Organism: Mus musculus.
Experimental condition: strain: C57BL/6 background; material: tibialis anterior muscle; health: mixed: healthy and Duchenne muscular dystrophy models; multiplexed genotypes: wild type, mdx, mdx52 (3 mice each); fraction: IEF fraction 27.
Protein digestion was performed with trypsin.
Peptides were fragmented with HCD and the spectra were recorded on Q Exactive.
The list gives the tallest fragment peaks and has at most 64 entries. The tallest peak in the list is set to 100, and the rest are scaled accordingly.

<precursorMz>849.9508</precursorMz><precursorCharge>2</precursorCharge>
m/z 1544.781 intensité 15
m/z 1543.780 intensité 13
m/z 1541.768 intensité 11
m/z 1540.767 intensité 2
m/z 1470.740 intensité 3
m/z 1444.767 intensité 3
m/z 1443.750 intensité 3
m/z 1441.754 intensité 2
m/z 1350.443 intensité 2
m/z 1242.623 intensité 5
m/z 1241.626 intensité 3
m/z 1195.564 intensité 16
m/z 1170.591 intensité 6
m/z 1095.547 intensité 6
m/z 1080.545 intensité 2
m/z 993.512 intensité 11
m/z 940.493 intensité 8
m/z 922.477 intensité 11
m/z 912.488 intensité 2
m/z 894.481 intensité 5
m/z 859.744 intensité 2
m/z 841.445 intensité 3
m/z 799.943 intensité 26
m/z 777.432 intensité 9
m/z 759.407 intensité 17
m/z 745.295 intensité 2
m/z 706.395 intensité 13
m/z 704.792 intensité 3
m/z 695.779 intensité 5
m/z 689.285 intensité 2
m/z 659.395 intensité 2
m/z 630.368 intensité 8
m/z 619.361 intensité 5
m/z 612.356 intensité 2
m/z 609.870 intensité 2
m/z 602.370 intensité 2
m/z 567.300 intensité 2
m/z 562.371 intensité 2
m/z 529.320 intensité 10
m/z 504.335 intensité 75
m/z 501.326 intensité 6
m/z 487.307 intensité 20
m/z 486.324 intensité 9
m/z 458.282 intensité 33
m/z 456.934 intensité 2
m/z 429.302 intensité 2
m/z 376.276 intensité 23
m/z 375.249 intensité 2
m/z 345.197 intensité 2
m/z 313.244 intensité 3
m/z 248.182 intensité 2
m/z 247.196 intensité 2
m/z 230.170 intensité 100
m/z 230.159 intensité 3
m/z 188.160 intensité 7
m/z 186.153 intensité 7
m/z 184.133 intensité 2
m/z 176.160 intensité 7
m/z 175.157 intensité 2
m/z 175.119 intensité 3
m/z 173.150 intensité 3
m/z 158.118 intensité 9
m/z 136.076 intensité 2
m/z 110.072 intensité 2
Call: (+229.16)-K(+100.02)ATEYASDQK(+229.16)
Assignment confidence: 90%
Modifications: a TMT 6/10/11-plex tag on the N-terminus, succinylation on K1 and a TMT 6/10/11-plex tag on K10 | Elemental formula: C68[13C]8H121N15[15N]2O26 | Mass error: -0.4 ppm | Matched intensity: 70% | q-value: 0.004 | Source protein: Nebulin (Neb, A0A571BF58) | Protein positions: 2189-2198 | Precursor neutral mass: 1697.887 Da | Residues the ladder does not order: none
Assignments: immonium Y = 136.08, intact tag = 230.17, y1 = 376.28, b1 = 458.28, y2-H2O = 486.32, y2-NH3 = 487.31, a2 = 501.33, y2 = 504.34, b2 = 529.32, a3 = 602.37, b3-H2O = 612.36, y3 = 619.36, b3 = 630.37, y4 = 706.40, b4 = 759.41, y5 = 777.43, prec-NH3(2+) = 841.45, a5 = 894.48, b5 = 922.48, y6 = 940.49, b6 = 993.51, b7 = 1080.55, y8 = 1170.59, b8 = 1195.56, y9 = 1241.63